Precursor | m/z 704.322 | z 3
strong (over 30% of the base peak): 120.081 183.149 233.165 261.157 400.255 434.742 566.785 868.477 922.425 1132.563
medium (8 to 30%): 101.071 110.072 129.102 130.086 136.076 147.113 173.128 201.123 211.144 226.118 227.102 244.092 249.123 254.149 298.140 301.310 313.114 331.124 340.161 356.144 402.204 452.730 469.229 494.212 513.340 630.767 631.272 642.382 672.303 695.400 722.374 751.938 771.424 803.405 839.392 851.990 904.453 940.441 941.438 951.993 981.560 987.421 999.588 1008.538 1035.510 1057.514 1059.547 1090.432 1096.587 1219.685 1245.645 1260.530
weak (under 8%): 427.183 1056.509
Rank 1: FIQDSIFGLCPHM(ox)TEDNK, probability 90%
Chemical formula: C92H139N23O30S2; Theoretical neutral mass: 2109.9500 Da; Matched intensity: 26%; Cleavages seen: 5 of 17; Taxon: Mus musculus; Measured neutral mass: 2109.944 Da; Stretches of unproven order: F1-I2, Q3-F7, G8-L9, P11-N17
Peak annotations: 233.165 [a2], 120.081 [imm F], 261.157 [b2], 147.113 [y1], 129.102 [y1-H2O], 987.421 [y8], 101.071 [imm Q], 130.086 [y1-NH3], 494.212 [y8^2], 110.072 [imm H], 631.272 [y11^2 isotope], 1260.530 [y11], 1090.432 [y9], 313.114 [internal QDS-H2O], 331.124 [internal QDS], 630.767 [y11^2]

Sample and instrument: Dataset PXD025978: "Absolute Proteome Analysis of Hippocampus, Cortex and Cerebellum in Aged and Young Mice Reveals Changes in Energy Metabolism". Species of origin: Mus musculus. Sample details: strain: C57BL/10J; extract: SDS lysate, MED FASP LysC and trypsin digest. Digestion enzyme: trypsin. Instrument: Q Exactive HF; fragmentation: HCD.